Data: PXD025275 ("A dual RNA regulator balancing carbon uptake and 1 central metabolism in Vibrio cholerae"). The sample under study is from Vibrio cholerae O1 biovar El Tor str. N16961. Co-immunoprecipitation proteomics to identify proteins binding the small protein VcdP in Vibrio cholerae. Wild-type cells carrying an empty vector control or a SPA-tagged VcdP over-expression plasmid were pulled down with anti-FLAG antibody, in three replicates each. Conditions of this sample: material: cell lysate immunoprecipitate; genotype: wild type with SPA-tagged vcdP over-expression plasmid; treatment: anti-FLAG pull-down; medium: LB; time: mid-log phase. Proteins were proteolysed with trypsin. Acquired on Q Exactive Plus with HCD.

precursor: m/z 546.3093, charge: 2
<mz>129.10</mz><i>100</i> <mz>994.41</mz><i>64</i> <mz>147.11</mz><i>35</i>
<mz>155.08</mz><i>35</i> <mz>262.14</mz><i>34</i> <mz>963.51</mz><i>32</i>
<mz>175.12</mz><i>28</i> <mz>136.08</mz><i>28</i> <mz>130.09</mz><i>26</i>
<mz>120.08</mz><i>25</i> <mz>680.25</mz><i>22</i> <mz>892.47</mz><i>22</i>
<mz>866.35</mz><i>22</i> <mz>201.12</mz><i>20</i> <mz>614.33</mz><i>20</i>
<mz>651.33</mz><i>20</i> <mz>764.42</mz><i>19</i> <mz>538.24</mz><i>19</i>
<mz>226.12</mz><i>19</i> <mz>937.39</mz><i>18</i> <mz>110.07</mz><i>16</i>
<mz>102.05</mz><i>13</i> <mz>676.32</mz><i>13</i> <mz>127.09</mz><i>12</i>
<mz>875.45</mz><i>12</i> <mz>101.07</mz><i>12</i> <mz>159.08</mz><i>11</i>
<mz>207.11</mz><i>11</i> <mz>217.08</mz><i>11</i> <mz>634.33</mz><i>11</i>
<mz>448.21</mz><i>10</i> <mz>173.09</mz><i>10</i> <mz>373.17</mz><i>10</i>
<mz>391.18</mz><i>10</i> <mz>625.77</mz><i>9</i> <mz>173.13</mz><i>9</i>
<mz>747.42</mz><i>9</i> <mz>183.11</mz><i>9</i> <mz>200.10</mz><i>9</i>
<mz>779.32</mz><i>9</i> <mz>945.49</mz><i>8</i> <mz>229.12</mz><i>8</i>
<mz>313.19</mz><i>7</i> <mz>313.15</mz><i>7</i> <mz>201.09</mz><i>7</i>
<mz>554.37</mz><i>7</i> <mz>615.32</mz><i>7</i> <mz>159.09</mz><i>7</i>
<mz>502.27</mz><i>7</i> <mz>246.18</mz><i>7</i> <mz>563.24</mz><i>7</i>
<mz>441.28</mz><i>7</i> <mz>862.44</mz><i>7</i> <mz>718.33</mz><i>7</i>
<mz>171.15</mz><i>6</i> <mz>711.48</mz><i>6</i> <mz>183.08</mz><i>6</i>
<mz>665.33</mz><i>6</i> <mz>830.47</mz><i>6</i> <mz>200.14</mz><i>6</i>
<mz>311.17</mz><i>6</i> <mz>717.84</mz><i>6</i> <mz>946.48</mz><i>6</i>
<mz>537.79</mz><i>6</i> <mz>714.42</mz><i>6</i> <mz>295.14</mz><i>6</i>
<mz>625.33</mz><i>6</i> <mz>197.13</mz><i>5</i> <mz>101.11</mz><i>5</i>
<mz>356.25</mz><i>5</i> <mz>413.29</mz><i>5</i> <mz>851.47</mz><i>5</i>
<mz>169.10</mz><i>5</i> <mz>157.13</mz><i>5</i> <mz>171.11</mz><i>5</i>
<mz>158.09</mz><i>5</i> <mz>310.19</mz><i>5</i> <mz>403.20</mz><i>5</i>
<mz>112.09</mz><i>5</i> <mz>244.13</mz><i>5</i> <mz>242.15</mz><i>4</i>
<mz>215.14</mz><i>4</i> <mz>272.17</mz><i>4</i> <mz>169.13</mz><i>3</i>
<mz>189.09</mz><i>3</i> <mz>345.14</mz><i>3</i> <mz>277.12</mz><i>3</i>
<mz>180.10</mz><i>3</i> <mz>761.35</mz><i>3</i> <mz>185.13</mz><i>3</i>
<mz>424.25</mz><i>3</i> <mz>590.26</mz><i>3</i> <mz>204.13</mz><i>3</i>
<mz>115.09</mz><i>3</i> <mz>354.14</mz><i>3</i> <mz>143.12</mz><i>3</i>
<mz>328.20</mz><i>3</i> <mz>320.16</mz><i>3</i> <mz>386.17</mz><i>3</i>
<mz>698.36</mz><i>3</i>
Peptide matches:
* KAQILFEDK: confident
Modified residues: none | Molecular formula: C50H82N12O15 | Calculated mass: 1090.6023 Da | Precursor error: +1.6 ppm | Share of listed intensity explained: 43% | Bonds covered: 8 of 8 | Protein: Na(+)-translocating NADH-quinone reductase subunit A (nqrA, Q9KPS1) | Position in protein: 53-61 | Neutral mass: 1090.604 Da | Order taken from the database: none
Peak assignments:
101.07	immonium Q
101.11	a1
102.05	immonium E
120.08	immonium F
129.10	y1-H2O
130.09	y1-NH3
147.11	y1
183.11	b2-NH3
200.14	b2
244.13	y2-H2O
262.14	y2
310.19	b3-H2O
311.17	b3-NH3
313.19	internal-AQI
328.20	b3
373.17	y3-H2O
391.18	y3
413.29	a4
424.25	b4-NH3
441.28	b4
537.79	precursor-NH3^2
538.24	y4
554.37	b5
651.33	y5
764.42	y6
830.47	b7
875.45	y7-NH3
892.47	y7
945.49	b8
946.48	y8-NH3
963.51	y8